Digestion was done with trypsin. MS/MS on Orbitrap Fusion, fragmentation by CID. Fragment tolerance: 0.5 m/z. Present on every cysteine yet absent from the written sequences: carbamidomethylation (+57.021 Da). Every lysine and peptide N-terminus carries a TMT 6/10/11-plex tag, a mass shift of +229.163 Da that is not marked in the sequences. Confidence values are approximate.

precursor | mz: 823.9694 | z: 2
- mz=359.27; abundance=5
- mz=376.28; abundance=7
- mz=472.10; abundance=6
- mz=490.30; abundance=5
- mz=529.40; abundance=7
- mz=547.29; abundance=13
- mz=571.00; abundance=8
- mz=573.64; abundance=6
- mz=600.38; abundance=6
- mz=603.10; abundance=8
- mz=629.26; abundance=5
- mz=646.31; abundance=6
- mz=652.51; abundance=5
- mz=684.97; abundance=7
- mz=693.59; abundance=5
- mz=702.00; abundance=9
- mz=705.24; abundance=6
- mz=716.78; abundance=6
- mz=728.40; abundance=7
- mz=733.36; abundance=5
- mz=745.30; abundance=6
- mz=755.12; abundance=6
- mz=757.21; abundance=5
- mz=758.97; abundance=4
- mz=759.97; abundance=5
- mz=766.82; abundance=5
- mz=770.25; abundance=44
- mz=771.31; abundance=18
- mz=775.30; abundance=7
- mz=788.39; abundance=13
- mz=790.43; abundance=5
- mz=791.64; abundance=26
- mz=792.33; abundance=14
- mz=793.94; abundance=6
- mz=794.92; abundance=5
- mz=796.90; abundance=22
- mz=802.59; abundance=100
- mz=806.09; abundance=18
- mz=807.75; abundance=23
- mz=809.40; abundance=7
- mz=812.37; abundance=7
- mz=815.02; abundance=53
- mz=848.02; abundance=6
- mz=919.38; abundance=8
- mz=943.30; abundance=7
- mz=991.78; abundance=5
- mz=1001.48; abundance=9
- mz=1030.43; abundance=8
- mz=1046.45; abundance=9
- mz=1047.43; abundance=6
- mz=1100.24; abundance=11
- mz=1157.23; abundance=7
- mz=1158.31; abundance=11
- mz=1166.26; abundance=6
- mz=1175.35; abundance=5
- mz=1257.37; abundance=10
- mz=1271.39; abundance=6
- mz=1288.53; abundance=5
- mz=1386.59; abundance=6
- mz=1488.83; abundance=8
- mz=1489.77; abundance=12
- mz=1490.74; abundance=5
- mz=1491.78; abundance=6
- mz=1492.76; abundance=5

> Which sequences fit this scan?
EIQQCLVGNK [secure]

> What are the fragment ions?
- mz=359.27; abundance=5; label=?
- mz=376.28; abundance=7; label=y_1
- mz=472.10; abundance=6; label=?
- mz=490.30; abundance=5; label=y_2
- mz=529.40; abundance=7; label=?
- mz=547.29; abundance=13; label=y_3
- mz=571.00; abundance=8; label=?
- mz=573.64; abundance=6; label=?
- mz=600.38; abundance=6; label=b_3
- mz=603.10; abundance=8; label=?
- mz=629.26; abundance=5; label=y_4-NH3
- mz=646.31; abundance=6; label=y_4
- mz=652.51; abundance=5; label=?
- mz=684.97; abundance=7; label=?
- mz=693.59; abundance=5; label=?
- mz=702.00; abundance=9; label=?
- mz=705.24; abundance=6; label=?
- mz=716.78; abundance=6; label=?
- mz=728.40; abundance=7; label=b_4
- mz=733.36; abundance=5; label=?
- mz=745.30; abundance=6; label=?
- mz=755.12; abundance=6; label=?
- mz=757.21; abundance=5; label=?
- mz=758.97; abundance=4; label=?
- mz=759.97; abundance=5; label=?
- mz=766.82; abundance=5; label=?
- mz=770.25; abundance=44; label=?
- mz=771.31; abundance=18; label=?
- mz=775.30; abundance=7; label=?
- mz=788.39; abundance=13; label=?
- mz=790.43; abundance=5; label=?
- mz=791.64; abundance=26; label=?
- mz=792.33; abundance=14; label=?
- mz=793.94; abundance=6; label=?
- mz=794.92; abundance=5; label=?
- mz=796.90; abundance=22; label=?
- mz=802.59; abundance=100; label=?
- mz=806.09; abundance=18; label=?
- mz=807.75; abundance=23; label=?
- mz=809.40; abundance=7; label=?
- mz=812.37; abundance=7; label=?
- mz=815.02; abundance=53; label=precursor-H2O^2+
- mz=848.02; abundance=6; label=?
- mz=919.38; abundance=8; label=y_6
- mz=943.30; abundance=7; label=?
- mz=991.78; abundance=5; label=?
- mz=1001.48; abundance=9; label=b_6
- mz=1030.43; abundance=8; label=y_7-NH3
- mz=1046.45; abundance=9; label=?
- mz=1047.43; abundance=6; label=?
- mz=1100.24; abundance=11; label=?
- mz=1157.23; abundance=7; label=?
- mz=1158.31; abundance=11; label=?
- mz=1166.26; abundance=6; label=?
- mz=1175.35; abundance=5; label=?
- mz=1257.37; abundance=10; label=?
- mz=1271.39; abundance=6; label=?
- mz=1288.53; abundance=5; label=y_9
- mz=1386.59; abundance=6; label=?
- mz=1488.83; abundance=8; label=?
- mz=1489.77; abundance=12; label=?
- mz=1490.74; abundance=5; label=?
- mz=1491.78; abundance=6; label=?
- mz=1492.76; abundance=5; label=?

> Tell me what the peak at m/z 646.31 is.
The peak at m/z 646.31 belongs to y_4, i.e. the last 4 residues (VGNK), charge 1+.

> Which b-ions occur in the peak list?
b3, b4 and b6.

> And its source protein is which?
Sorting nexin-25 (SNX25, Q9H3E2), residues 358 to 367.

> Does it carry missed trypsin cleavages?
No missed sites.